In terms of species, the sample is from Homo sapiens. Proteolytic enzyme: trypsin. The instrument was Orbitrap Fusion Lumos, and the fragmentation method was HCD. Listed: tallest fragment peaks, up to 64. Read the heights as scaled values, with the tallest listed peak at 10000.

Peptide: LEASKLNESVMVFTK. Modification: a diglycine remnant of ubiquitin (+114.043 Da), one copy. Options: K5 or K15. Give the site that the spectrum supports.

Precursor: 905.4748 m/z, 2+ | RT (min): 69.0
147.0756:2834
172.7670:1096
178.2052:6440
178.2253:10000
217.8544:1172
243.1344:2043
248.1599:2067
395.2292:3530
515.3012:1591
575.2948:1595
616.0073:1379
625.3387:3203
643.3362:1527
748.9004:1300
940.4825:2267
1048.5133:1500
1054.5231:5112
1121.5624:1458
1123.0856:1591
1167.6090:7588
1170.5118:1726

For y3 at 395.2292, y5 at 625.3387 and y10 at 1167.6090, K5 gives a match and placement on K15 gives none. The residue carrying it is K5: LEASK[GG]LNESVMVFTK.

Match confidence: confident
Peaks accounted for:
248.1599 y2 +TK
395.2292 y3 +F
625.3387 y5 +MV
940.4825 y8 +ESV
1054.5231 y9 +N
1167.6090 y10 +L
748.9004 y12^2 +SK[GG]
243.1344 b2 +LE
643.3362 b5 +ASK[GG]